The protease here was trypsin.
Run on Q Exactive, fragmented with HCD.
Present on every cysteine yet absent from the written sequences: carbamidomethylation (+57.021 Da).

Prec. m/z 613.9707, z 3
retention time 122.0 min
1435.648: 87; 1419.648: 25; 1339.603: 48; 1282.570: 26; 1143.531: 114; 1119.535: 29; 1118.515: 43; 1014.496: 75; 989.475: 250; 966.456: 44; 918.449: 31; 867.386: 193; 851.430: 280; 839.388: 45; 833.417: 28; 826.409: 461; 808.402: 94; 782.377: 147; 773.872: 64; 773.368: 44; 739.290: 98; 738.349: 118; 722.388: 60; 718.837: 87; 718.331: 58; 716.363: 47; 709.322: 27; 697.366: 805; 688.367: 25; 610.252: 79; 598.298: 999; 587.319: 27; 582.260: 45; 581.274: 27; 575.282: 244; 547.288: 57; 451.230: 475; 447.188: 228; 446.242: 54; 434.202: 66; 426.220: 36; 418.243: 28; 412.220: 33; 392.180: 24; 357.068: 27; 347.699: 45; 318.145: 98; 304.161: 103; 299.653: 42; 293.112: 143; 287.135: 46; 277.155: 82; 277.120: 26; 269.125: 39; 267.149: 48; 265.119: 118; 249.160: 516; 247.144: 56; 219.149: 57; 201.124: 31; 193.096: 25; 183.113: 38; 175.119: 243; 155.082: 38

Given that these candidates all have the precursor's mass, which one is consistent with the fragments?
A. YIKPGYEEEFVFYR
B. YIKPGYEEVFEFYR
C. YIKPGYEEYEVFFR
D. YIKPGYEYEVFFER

Final answer: D, YIKPGYEYEVFFER. Match counts for b and y ions: 10 for A, 10 for B, 12 for C and 18 for D.

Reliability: 0.99
What each peak is:
| m/z | ion |
|---|---|
| 155.082 | internal PG |
| 175.119 | y1 |
| 219.149 | internal VF-CO |
| 247.144 | internal VF |
| 249.160 | a2 |
| 265.119 | internal YE-CO |
| 277.120 | internal FE |
| 277.155 | b2 |
| 287.135 | y2-NH3 |
| 293.112 | internal YE |
| 299.653 | y4^2 |
| 304.161 | y2 |
| 318.145 | internal PGY |
| 392.180 | internal YEV |
| 426.220 | b7^2 |
| 434.202 | y3-NH3 |
| 446.242 | internal KPGY |
| 447.188 | internal PGYE |
| 451.230 | y3 |
| 581.274 | y4-NH3 |
| 598.298 | y4 |
| 610.252 | internal PGYEY |
| 697.366 | y5 |
| 709.322 | y11-H2O^2 |
| 718.331 | y11^2 |
| 718.837 | y11^2 iso1 |
| 722.388 | b6 |
| 739.290 | internal PGYEYE |
| 773.368 | y12-H2O^2 |
| 773.872 | y12-NH3^2 |
| 782.377 | y12^2 |
| 808.402 | y6-H2O |
| 826.409 | y6 |
| 833.417 | b7-H2O |
| 851.430 | b7 |
| 989.475 | y7 |
| 1014.496 | b8 |
| 1118.515 | y8 |
| 1143.531 | b9 |
| 1435.648 | y11 |